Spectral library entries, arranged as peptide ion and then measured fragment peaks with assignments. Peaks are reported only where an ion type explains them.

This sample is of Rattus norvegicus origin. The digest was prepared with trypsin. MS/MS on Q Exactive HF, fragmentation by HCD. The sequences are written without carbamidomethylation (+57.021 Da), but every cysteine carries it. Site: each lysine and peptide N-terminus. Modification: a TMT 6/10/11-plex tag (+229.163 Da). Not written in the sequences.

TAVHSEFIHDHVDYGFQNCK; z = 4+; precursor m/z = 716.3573
101.072|20 immonium Q
110.072|100 immonium H
120.081|49 immonium F
136.076|18 immonium Y
230.171|51 whole tag
331.219|15 b1
376.277|89 y1
501.329|16 b3
536.305|32 y2
573.292|36 y7^2
646.651|25 b15^3
650.353|58 y3
683.852|20 b10^2
684.360|22 b10^2 13C
752.384|18 b11^2
761.385|17 y4-NH3
778.406|17 y4
859.433|25 b13^2
969.475|27 b15^2
Certainty: 99%

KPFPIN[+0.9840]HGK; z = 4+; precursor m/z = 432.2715
110.072|100 immonium H
120.081|14 immonium F
217.134|8 int(PF-CO)
230.171|48 whole tag
245.129|7 int(PF)
285.682|37 y3^2
294.218|34 b1^2
326.171|9 int(PIN[+0.9840])
343.194|11 y4^2
376.276|51 y1
416.279|87 b3^2
427.768|24 parent-H2O^4
428.020|16 parent-H2O^4 13C
448.264|7 y6^2
464.806|8 b4^2
521.347|23 b5^2
578.860|52 b6^2
587.428|9 b1
667.373|4 y4-H2O
685.383|24 y4
Certainty: 98%

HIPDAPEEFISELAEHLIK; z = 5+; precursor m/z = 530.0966
102.056|15 immonium E
110.072|14 immonium H
120.081|100 immonium F
189.088|6 int(SE-CO)
199.107|4 int(PE-CO)
213.087|3 int(PD)
217.082|13 int(SE)
227.103|17 int(PE)
230.171|9 whole tag
267.110|5 int(EH)
284.126|5 int(PDA)
330.168|8 int(ISE)
356.145|39 int(PEE)
367.231|15 b1
370.256|19 y4^2
376.276|45 y1
382.219|22 b5^2
401.202|4 int(SELA)
430.745|11 b6^2
434.781|7 y5^2
451.233|5 int(LAEH)
470.294|11 y6^2
480.314|41 b2
489.361|52 y2
495.268|28 b7^2
503.215|7 int(PEEF)
510.224|3 int(PDAPE)
526.836|16 y7^2
559.789|56 b8^2
582.353|4 y8-H2O^2
591.356|8 y8^2
602.446|30 y3
625.875|5 y9-H2O^2
633.329|6 b9^2
634.876|68 y9^2
639.263|4 int(PDAPEE)
691.415|10 y10^2
739.504|19 y4
763.430|56 b5
868.542|7 y5
939.586|5 y6
1118.566|12 b8
Certainty: 99%

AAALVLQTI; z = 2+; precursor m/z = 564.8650
101.072|26 immonium Q
132.102|9 y1
215.140|10 y2-H2O
230.171|56 whole tag
233.149|21 y2
343.198|13 y3-H2O
443.283|24 b3
556.367|65 b4
655.436|100 b5
768.523|33 b6
896.573|8 b7
Certainty: 99%